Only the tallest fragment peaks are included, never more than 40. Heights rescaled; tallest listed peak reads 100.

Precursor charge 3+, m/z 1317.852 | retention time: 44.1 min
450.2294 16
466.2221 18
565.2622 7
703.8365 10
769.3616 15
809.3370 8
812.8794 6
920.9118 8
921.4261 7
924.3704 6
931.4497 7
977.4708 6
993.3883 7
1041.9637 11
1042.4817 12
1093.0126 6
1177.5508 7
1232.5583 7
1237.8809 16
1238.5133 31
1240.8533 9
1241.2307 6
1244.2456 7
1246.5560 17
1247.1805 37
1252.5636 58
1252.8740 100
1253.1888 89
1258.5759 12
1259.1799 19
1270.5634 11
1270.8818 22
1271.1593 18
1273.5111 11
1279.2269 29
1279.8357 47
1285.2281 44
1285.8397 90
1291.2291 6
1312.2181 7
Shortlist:
1) RREPGGYDSSSTLMSSELETTS(+79.97)FFDS(+79.97)DEDDSTSR, probability 0.30
2) RREPGGYDSSSTLMSSELETT(+79.97)SFFDS(+79.97)DEDDSTSR, probability 0.20
3) RREPGGYDSSSTLMSSELET(+79.97)TSFFDS(+79.97)DEDDSTSR, probability 0.20
4) something unlisted, probability 0.30
The site of the modification is ambiguous.
Observed mass: 3950.534 Da
Ion assignments, assuming the first: 450.2294: y4 | 466.2221: b8++ | 565.2622: y5 | 703.8365: b13++ | 769.3616: b14++ | 809.3370: y7 | 812.8794: b15++ | 920.9118: b17++ | 924.3704: y8 | 931.4497: b8 | 977.4708: b18++ | 993.3883: y9-H3PO4 | 1041.9637: b19++ | 1177.5508: b22-H3PO4++ | 1285.2281: parent-H3PO4+++

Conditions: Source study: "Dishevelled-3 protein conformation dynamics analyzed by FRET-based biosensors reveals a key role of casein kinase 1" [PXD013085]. The sample was obtained from Homo sapiens. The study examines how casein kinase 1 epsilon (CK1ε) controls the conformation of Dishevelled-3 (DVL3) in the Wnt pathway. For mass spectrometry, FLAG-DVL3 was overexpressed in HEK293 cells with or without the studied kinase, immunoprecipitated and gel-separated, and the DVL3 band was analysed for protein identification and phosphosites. Sample details: strain: HEK293; material: immunoprecipitated FLAG-DVL3 gel band from cells; genotype: FLAG-DVL3 overexpression; extract: TiO2 phosphopeptide enrichment; method: nanoLC-MS/MS DDA HCD, 65 min gradient. The protease here was trypsin. MS2 fragmentation method: HCD.